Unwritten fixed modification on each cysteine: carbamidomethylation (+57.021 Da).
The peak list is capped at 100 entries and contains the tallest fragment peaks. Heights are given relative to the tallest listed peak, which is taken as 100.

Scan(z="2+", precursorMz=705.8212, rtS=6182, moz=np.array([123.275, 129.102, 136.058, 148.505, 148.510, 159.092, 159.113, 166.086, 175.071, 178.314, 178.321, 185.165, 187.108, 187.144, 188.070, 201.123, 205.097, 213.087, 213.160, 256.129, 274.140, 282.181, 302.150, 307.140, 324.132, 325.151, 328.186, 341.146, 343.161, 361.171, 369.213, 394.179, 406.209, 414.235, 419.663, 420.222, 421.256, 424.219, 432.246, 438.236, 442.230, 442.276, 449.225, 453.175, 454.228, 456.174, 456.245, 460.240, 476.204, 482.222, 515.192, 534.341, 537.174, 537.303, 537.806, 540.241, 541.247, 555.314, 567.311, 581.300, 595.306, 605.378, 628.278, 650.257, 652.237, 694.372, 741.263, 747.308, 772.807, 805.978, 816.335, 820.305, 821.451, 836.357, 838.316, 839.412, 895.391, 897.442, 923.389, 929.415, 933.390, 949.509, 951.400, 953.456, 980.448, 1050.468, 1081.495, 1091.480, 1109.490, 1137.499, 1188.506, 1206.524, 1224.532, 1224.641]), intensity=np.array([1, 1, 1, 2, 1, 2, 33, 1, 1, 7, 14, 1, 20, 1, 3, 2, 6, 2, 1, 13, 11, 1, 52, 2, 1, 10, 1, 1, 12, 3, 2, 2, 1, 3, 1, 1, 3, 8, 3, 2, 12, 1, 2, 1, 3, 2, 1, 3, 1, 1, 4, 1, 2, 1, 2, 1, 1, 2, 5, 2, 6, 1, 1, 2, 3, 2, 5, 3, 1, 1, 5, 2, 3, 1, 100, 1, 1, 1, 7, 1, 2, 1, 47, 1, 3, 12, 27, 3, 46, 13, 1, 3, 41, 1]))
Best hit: SVSSVLPGCAEPW + a sodium ion in place of a proton (+21.982 Da) (site open)
Match probability: 90%
Lower-ranked matches: none found
From protein: Immunoglobulin heavy constant alpha 1 (IGHA1, P01876)
Neutral mass: 1409.628 Da
Ions assigned:
  205.097 y1
  302.150 y2
  453.175 y3
  741.263 y6
  838.316 y7
  951.400 y8
  1050.468 y9
  1137.499 y10
  1224.532 y11
  187.108 b2
  274.140 b3
  361.171 b4
  460.240 b5
  1109.490 b11
  820.305 y7-H2O
  933.390 y8-H2O
  256.129 b3-H2O
  343.161 b4-H2O
  442.230 b5-H2O
  555.314 b6-H2O
  1091.480 b11-H2O
  159.113 a2
  432.246 a5
  1081.495 a11
  175.071 internal SS
  185.165 internal VL-CO
  213.160 internal VL
  537.174 internal PGCAE[Cation:Na]
  159.092 imm(W)

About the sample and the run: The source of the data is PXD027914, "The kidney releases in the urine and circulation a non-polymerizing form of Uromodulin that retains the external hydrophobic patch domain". The biological material was derived from Homo sapiens. Experimental condition: method: Orbitrap Fusion Lumos, chymotrypsin digest, EThcD. Proteins were digested with chymotrypsin. The spectra were recorded with HCD fragmentation.